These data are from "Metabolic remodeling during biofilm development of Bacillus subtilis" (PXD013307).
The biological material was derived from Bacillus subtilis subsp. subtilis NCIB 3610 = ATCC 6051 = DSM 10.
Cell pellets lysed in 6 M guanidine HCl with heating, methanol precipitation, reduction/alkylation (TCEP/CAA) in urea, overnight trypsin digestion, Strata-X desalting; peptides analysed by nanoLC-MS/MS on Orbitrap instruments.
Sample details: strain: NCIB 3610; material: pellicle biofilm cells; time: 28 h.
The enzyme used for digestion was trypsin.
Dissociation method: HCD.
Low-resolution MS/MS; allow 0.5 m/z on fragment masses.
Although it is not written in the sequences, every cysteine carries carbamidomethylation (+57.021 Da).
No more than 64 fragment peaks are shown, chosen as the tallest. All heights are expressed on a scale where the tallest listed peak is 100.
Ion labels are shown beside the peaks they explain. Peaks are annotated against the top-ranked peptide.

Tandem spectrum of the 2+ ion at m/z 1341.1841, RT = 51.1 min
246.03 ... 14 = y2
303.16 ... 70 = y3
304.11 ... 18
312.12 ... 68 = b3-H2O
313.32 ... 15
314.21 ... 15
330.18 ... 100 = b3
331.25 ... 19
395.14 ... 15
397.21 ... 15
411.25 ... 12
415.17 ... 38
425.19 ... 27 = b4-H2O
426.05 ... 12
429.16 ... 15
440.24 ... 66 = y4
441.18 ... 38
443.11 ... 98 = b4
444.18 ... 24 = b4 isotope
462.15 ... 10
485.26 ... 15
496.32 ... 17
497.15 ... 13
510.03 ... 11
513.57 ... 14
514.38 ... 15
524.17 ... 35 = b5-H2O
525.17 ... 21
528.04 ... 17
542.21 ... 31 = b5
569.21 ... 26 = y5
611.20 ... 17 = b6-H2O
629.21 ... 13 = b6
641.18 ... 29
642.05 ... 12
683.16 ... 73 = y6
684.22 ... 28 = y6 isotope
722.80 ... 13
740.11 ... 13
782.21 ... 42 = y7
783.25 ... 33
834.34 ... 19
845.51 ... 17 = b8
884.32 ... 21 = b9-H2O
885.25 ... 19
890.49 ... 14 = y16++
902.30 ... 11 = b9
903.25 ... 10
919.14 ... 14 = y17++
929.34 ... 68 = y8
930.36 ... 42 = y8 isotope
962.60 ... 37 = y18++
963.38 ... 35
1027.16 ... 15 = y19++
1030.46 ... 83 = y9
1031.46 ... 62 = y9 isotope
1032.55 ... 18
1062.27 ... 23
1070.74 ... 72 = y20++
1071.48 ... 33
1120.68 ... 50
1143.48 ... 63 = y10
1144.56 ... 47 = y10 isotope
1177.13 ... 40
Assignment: ESLLVSESGIGSLEHLTFVNEHGAR [0.99]
Monoisotopic mass: 2680.3457 Da
Bond coverage: 16 of 24
Measured neutral mass: 2680.354 Da